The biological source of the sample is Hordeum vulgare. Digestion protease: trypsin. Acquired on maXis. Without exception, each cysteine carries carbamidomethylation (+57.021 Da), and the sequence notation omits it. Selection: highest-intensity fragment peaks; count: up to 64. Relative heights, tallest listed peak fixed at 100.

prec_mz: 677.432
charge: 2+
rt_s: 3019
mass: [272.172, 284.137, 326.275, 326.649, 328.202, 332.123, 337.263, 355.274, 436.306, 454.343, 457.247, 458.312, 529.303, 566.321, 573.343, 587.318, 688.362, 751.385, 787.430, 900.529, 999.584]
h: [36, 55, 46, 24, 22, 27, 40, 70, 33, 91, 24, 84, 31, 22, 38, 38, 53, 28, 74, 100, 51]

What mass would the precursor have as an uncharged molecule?
The value is 1352.849 Da, the product of (m/z − 1.00728) and 2.

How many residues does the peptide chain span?
It contains 12 residues.

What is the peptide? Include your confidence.
KLLVLVDDLAVR, high, 99%

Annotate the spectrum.
900.529: y8
454.343: b4
458.312: y4
787.430: y7
355.274: b3
688.362: y6
999.584: y9
337.263: b3-H2O
573.343: y5
328.202: y3-NH3

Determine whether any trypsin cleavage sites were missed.
1 missed: after K1.